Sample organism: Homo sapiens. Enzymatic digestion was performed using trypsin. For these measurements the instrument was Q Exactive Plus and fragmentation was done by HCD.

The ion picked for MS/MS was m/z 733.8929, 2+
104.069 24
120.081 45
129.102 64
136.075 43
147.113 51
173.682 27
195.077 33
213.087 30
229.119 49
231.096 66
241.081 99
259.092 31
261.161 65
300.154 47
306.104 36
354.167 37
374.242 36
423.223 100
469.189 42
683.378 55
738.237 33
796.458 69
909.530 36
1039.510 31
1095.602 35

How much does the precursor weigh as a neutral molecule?
A neutral mass of 1465.771 Da follows from (m/z − 1.00728) × 2.

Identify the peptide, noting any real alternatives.
EELDAILFIFEK
Match probability: 99%

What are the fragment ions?
y3 423.223
b2-H2O 241.081
y6 796.458
a2 231.096
internal LF 261.161
y1-H2O 129.102
y5 683.378
y1 147.113
internal LD 229.119
internal LDA 300.154
F immonium 120.081
b4-H2O 469.189
b3-H2O 354.167
internal ILF 374.242
y9 1095.602
b2 259.092

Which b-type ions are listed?
b2.

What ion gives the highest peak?
m/z 423.223 is assigned as y3, that is, the last 3 residues (FEK), charge 1+.

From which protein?
Ral GTPase-activating protein subunit alpha-1 (RALGAPA1, Q6GYQ0), residues 79 to 90.